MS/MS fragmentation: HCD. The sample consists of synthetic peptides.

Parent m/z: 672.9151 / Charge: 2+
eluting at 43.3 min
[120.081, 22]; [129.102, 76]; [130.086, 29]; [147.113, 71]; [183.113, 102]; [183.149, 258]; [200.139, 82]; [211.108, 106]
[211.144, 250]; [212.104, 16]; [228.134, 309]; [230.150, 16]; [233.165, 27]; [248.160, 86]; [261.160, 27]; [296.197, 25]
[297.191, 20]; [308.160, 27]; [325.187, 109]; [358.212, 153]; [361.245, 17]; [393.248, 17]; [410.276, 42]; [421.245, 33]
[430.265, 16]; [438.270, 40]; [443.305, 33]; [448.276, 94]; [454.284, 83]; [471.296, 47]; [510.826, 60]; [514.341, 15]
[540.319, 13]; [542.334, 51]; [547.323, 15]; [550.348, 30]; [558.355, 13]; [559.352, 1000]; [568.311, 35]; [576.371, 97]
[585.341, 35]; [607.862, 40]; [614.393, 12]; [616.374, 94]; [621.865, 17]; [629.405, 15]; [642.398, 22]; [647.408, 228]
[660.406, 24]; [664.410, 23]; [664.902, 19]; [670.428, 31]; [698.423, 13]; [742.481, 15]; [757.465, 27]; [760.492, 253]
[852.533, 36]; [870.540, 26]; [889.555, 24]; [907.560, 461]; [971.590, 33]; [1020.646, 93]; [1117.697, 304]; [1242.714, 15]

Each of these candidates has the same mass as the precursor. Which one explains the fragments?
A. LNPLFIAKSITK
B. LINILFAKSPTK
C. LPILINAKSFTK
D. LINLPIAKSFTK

A, peptide LNPLFIAKSITK. Tally of matched b and y ions: 19 for A, 3 for B, 4 for C and 3 for D.

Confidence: 0.99
Peaks accounted for: {"120.08": "F immonium", "129.10": "y1-H2O", "130.09": "y1-NH3", "147.11": "y1", "183.15": "int(PL-CO)", "200.14": "a2", "211.11": "b2-NH3", "211.14": "int(PL)", "212.10": "int(NP)", "228.13": "b2", "230.15": "y2-H2O", "233.17": "int(LF-CO)", "248.16": "y2", "261.16": "int(LF)", "297.19": "a3", "308.16": "b3-NH3", "325.19": "b3", "358.21": "int(PLF)", "361.25": "y3", "410.28": "a4", "421.25": "b4-NH3", "430.27": "y4-H2O", "438.27": "b4", "448.28": "y4", "454.28": "y8 2+", "471.30": "int(PLFI)", "510.83": "y9 2+", "542.33": "int(PLFIA)", "550.35": "y10-H2O 2+", "558.36": "y5-H2O", "559.35": "y10 2+", "568.31": "b5-NH3", "576.37": "y5", "585.34": "b5", "607.86": "y11-NH3 2+", "616.37": "y11 2+", "647.41": "y6", "670.43": "a6", "698.42": "b6", "742.48": "y7-H2O", "760.49": "y7", "889.56": "y8-H2O", "907.56": "y8", "1020.65": "y9", "1117.70": "y10"}